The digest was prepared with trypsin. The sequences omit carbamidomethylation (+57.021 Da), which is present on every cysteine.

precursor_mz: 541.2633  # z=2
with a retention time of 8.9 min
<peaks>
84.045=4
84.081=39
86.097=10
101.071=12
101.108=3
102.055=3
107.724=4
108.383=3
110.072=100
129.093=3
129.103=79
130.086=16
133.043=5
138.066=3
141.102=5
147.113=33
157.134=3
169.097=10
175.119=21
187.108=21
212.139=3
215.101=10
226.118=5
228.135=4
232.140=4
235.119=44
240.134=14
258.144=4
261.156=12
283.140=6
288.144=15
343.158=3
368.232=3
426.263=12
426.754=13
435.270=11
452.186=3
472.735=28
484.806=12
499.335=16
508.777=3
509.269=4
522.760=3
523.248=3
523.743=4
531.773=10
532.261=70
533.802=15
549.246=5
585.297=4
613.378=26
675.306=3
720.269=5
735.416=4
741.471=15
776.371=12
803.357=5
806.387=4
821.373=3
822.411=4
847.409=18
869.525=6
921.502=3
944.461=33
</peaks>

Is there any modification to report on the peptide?
No modification to report.

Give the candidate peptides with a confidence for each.
HPANLCQNK, 0.99

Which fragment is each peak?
{"110.072": "immonium H", "129.103": "y1-H2O", "532.261": "parent-H2O 2+", "235.119": "b2", "84.081": "immonium K-NH3", "944.461": "y8", "147.113": "y1", "472.735": "y8 2+", "847.409": "y7", "130.086": "y1-NH3", "288.144": "b3-H2O", "101.071": "immonium Q", "776.371": "y6", "261.156": "y2", "86.097": "immonium L/I", "169.097": "internal-PA", "283.140": "internal-PAN", "549.246": "y4", "133.043": "immonium C(cam)", "141.102": "internal-PA-CO", "803.357": "b7-H2O", "84.045": "immonium Q-NH3", "228.135": "internal-NL", "675.306": "b6-H2O", "821.373": "b7", "101.108": "immonium K"}

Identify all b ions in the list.
b2 and b7.

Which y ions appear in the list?
y1, y2, y4, y6, y7 and y8.

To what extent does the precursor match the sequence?
The mass error is -1.3 ppm, as the calculated m/z is 541.2640.